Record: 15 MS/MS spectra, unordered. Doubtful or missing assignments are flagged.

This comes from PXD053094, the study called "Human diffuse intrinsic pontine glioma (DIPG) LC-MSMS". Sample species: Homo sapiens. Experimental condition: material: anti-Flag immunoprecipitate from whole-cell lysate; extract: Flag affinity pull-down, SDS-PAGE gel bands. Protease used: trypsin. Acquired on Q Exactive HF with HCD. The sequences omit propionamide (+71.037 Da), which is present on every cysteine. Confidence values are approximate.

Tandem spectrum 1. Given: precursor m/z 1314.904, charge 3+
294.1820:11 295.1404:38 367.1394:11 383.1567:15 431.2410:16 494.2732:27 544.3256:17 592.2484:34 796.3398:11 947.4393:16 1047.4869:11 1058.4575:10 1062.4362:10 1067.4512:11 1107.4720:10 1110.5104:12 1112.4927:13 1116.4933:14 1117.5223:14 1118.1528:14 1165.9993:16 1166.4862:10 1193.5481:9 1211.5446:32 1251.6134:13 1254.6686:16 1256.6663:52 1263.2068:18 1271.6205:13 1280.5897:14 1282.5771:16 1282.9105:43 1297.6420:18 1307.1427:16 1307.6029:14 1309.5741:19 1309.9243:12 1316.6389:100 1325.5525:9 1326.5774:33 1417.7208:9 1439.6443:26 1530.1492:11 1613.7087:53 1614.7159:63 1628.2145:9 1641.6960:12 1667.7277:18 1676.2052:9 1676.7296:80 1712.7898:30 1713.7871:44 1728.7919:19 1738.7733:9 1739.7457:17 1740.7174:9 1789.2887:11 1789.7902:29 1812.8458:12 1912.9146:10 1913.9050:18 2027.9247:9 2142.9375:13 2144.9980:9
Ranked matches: unidentified

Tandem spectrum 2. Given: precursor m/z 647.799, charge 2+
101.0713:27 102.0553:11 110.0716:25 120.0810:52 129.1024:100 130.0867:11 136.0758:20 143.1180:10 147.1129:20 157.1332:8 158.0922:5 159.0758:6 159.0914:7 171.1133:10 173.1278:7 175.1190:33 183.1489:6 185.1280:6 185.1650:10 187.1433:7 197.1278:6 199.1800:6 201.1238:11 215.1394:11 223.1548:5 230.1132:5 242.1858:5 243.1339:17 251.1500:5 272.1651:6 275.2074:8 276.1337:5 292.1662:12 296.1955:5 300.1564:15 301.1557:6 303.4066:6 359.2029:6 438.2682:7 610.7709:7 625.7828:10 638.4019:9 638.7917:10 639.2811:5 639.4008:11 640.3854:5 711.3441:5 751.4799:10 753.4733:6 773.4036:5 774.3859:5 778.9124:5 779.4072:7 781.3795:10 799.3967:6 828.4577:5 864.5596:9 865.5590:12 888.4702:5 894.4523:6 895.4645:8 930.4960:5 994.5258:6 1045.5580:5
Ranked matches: no peptide assigned

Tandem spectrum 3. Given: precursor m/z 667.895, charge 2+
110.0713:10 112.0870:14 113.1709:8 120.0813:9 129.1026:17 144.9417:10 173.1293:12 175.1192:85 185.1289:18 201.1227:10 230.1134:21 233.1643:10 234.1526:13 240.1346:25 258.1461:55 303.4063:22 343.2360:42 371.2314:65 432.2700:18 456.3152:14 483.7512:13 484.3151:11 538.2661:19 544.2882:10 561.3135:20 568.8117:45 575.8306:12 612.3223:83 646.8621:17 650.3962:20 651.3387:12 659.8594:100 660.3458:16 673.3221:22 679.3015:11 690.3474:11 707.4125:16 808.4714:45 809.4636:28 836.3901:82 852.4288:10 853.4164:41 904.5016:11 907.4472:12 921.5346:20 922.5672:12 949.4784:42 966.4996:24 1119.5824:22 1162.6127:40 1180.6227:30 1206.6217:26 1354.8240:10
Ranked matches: unassigned

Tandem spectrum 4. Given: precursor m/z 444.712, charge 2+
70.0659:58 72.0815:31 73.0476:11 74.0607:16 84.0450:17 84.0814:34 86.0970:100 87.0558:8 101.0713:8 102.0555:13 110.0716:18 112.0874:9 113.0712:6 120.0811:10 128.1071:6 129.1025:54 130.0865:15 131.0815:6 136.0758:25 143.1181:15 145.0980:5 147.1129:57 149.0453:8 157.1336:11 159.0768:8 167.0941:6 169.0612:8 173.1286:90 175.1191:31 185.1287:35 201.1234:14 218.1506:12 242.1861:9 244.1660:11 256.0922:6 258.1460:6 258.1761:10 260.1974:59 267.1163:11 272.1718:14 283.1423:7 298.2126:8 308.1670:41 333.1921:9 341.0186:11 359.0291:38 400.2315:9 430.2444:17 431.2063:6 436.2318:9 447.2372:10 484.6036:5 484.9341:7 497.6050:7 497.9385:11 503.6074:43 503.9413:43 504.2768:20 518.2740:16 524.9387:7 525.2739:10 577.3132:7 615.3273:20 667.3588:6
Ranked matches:
1) EGSPANWK, 0.90
Explained peaks: imm P (70.0659); imm E-H2O (84.0450); imm K-NH3 (84.0814); imm N (87.0558); a1 (102.0555); y1-H2O (129.1025); y1-NH3 (130.0865); y1 (147.1129); a2 (159.0768); b2-H2O (169.0612); b3-H2O (256.0922); internal PAN (283.1423); y5++ (308.1670); y2 (333.1921); y3 (447.2372); y4 (518.2740); y5 (615.3273)

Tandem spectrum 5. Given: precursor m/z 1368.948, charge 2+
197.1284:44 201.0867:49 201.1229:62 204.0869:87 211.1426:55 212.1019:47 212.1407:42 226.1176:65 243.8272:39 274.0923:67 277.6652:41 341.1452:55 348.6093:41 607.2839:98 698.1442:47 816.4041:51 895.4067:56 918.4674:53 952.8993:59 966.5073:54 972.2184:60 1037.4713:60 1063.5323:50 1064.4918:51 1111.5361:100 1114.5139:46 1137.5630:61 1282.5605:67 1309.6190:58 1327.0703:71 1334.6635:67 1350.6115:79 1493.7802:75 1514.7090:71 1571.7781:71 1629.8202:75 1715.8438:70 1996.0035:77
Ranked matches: unidentified

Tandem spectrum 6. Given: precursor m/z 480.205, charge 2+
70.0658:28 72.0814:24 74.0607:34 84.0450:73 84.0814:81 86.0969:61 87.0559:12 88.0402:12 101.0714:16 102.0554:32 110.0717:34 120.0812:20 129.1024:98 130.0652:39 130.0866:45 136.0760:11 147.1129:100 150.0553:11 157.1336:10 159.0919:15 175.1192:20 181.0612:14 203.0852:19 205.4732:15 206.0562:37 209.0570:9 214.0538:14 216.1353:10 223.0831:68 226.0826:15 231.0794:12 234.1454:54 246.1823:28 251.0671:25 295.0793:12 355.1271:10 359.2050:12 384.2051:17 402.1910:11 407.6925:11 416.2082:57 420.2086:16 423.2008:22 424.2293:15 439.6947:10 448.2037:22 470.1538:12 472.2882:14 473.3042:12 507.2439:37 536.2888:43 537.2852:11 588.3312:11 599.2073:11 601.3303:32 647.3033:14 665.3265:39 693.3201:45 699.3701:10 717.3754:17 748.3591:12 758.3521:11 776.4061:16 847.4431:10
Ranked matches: unidentified

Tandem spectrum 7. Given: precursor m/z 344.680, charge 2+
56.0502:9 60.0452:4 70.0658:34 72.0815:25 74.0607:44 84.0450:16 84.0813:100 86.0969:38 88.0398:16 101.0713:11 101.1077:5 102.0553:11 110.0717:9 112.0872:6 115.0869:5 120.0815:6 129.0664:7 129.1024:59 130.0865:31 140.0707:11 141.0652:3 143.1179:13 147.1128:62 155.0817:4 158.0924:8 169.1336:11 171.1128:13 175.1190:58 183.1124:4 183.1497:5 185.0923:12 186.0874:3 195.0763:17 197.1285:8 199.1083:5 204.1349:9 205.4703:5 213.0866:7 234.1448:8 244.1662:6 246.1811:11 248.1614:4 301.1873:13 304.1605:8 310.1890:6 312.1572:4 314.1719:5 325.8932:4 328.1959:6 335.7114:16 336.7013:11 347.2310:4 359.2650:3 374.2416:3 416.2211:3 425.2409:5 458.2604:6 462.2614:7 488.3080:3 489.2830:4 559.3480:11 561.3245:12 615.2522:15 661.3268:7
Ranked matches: none found

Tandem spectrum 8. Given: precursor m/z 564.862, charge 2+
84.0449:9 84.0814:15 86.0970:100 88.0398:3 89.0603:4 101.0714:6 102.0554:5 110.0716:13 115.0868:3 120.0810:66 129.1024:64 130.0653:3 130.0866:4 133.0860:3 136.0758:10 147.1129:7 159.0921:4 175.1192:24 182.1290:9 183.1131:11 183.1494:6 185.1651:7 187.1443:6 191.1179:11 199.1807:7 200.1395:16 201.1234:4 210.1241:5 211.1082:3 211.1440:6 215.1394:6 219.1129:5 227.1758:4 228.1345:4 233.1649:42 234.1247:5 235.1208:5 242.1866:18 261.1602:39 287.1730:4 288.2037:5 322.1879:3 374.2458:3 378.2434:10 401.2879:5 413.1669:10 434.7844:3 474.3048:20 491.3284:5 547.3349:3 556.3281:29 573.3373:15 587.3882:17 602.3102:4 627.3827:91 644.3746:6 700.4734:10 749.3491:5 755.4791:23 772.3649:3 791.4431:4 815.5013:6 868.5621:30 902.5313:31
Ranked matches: unassigned

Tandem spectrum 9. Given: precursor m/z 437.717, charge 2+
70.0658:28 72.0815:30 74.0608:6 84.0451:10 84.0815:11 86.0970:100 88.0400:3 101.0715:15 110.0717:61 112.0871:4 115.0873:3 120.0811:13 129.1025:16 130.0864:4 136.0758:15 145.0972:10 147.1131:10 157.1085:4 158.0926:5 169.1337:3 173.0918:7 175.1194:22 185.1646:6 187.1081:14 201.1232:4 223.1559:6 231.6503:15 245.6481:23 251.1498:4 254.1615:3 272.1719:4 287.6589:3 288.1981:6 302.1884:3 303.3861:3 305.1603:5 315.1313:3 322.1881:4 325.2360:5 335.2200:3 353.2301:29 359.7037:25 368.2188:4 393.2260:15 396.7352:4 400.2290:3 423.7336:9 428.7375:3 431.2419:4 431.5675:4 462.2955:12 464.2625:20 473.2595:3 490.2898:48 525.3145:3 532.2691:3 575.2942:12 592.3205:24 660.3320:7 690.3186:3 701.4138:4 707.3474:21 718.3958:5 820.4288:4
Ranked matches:
1) DVQDELR, 0.55
Explained peaks: imm V (72.0815); imm E-H2O (84.0451); imm L/I (86.0970); a1 (88.0400); imm Q (101.0715); imm R-NH3 (112.0871); y1-H2O (157.1085); y1-NH3 (158.0926); y1 (175.1194); a2 (187.1081); y2 (288.1981); y4 (532.2691); y5 (660.3320)

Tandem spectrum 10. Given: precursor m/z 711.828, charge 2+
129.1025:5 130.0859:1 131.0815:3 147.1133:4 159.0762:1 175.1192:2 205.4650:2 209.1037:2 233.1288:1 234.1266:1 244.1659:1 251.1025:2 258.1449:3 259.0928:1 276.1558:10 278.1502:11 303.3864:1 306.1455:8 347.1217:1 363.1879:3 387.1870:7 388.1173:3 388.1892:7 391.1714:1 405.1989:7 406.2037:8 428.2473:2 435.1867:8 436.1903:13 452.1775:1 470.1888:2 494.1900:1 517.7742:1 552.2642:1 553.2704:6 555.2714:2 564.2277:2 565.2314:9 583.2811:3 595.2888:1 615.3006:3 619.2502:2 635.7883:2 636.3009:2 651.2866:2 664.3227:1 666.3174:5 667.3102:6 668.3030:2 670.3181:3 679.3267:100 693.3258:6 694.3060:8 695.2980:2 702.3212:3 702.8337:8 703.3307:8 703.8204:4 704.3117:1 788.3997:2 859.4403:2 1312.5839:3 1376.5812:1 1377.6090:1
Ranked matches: not identified

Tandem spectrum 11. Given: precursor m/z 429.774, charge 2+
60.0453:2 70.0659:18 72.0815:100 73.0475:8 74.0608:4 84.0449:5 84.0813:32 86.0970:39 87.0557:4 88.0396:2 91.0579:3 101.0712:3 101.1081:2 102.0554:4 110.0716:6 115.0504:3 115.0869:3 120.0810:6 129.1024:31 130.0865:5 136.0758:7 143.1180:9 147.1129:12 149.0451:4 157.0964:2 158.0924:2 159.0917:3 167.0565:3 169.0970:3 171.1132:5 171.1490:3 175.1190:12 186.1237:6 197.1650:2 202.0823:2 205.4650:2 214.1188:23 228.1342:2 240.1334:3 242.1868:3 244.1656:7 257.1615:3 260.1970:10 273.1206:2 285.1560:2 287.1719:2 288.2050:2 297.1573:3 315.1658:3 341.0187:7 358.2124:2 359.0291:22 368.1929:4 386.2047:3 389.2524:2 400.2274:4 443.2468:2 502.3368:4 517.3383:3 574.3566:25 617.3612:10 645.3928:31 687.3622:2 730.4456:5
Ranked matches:
1) KEVLTLR, 0.55
2) KLSELLR, 0.20
Explained peaks for the leading candidate: imm V (72.0815); imm T (74.0608); imm E-H2O (84.0449); imm K-NH3 (84.0813); imm L/I (86.0970); a1 (101.1081); imm E (102.0554); y1-NH3 (158.0924); y1 (175.1190); b2-H2O (240.1334); y2 (288.2050); y3 (389.2524); y4 (502.3368); y6 (730.4456)

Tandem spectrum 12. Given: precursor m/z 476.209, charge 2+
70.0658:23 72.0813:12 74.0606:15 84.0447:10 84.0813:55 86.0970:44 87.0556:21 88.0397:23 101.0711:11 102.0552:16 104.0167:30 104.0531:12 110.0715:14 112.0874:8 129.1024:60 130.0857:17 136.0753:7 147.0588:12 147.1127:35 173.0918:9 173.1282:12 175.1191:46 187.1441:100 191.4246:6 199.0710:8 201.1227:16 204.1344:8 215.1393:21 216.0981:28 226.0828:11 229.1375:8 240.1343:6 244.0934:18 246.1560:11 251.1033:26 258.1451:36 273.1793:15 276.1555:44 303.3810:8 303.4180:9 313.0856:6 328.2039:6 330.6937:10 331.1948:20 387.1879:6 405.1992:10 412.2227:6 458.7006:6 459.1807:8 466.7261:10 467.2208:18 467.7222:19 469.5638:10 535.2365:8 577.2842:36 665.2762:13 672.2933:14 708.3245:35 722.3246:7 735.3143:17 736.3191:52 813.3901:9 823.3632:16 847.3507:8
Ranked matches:
1) NEMTAEEK, 0.80
Explained peaks: imm T (74.0606); imm E-H2O (84.0447); imm K-NH3 (84.0813); a1 (87.0556); imm E (102.0552); imm M (104.0531); y1-H2O (129.1024); y1-NH3 (130.0857); y1 (147.1127); a2 (216.0981); b2-H2O (226.0828); b2 (244.0934); y2-H2O (258.1451); y2 (276.1555); y3-H2O (387.1879); y3 (405.1992); y5 (577.2842); y6 (708.3245)

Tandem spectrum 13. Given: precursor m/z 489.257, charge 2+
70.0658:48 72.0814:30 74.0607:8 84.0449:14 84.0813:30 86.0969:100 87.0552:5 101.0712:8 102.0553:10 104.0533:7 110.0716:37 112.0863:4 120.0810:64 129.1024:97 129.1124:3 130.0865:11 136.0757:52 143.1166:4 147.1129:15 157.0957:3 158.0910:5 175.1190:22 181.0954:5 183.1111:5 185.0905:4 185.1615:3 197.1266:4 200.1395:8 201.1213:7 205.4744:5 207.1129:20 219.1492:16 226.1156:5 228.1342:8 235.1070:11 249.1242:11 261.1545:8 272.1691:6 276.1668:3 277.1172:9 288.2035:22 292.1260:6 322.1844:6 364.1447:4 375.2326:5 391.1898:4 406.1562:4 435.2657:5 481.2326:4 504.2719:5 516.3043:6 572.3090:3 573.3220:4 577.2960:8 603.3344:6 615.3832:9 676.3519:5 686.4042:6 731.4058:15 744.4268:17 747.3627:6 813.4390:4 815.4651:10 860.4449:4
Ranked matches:
1) KDMISDIR, 0.30
Explained peaks: imm K-NH3 (84.0813); imm L/I (86.0969); imm M (104.0533); imm R-NH3 (112.0863); imm R (129.1124); y1-NH3 (158.0910); y1 (175.1190); b2-H2O (226.1156); y2 (288.2035); y5 (603.3344)

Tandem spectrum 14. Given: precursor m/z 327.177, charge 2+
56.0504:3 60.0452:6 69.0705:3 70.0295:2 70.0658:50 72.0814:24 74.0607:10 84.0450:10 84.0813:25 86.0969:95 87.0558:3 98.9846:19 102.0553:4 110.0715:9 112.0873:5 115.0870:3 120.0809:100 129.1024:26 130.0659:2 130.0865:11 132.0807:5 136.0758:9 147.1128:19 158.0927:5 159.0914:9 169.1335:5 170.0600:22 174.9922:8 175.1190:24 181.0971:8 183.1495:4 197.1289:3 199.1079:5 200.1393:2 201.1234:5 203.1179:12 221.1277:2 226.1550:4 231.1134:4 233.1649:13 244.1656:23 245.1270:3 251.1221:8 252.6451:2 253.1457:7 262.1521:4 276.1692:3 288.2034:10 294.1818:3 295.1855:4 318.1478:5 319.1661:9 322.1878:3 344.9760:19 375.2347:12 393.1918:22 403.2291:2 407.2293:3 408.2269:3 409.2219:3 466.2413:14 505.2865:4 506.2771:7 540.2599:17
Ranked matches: not identified

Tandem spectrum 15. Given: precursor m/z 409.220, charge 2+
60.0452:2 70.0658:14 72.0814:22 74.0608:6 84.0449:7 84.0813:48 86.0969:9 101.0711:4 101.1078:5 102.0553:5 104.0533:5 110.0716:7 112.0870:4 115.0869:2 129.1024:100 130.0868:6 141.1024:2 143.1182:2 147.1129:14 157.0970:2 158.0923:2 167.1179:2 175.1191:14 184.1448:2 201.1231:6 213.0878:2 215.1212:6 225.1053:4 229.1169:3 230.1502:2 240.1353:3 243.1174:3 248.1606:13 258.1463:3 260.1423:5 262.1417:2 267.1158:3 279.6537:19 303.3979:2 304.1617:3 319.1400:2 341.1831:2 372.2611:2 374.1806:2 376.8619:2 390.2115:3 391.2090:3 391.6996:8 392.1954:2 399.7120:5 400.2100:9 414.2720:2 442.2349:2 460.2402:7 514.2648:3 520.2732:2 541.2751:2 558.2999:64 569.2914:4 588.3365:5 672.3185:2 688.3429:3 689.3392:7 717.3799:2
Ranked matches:
1) KMPASQR, 0.65
Explained peaks: imm S (60.0452); imm P (70.0658); imm Q-NH3 (84.0449); imm K-NH3 (84.0813); imm Q (101.0711); a1 (101.1078); imm M (104.0533); imm R-NH3 (112.0870); y1-NH3 (158.0923); y1 (175.1191); b2-NH3 (243.1174); b2 (260.1423); y5++ (279.6537); y3 (390.2115); y5-NH3 (541.2751); y5 (558.2999); y6-NH3 (672.3185); y6 (689.3392)